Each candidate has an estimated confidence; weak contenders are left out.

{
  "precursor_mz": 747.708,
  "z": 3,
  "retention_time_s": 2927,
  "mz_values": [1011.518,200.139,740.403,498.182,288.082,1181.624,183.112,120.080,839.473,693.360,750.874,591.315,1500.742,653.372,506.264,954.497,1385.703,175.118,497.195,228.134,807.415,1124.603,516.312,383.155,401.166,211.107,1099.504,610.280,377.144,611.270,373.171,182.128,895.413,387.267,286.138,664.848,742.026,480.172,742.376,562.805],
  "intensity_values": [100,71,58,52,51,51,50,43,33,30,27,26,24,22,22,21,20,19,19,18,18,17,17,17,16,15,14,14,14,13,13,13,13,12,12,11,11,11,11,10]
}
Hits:
1. QVGDDIIDGFGLGDVSHEVIR (99%)
Modified residues: none
Elemental formula: C97H153N27O34
Monoisotopic mass: 2240.1073 Da
Intensity explained: 90%
Observed mass: 2240.102 Da
Ions assigned:
  120.080 imm(F)
  175.118 y_1
  200.139 a_2
  211.107 b_2-NH3
  228.134 b_2
  286.138 int(IDG)
  288.082 int(GDD)
  377.144 int(DGFG)
  383.155 b_4-NH3
  387.267 y_3
  401.166 int(GDDI)
  497.195 b_5-H2O
  498.182 b_5-NH3
  506.264 y_9^2
  516.312 y_4
  562.805 y_10^2
  591.315 y_11^2
  610.280 b_6-H2O
  611.270 b_6-NH3
  653.372 y_5
  664.848 y_12^2
  693.360 y_13^2
  740.403 y_6
  742.026 precursor-NH3^3
  750.874 y_14^2
  807.415 y_15^2
  839.473 y_7
  895.413 b_9-H2O
  954.497 y_8
  1011.518 y_9
  1099.504 b_11-H2O
  1124.603 y_10
  1181.624 y_11
  1385.703 y_13
  1500.742 y_14

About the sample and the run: The peptides come from proteins digested with trypsin. Acquisition: HCD on Orbitrap Exploris 480.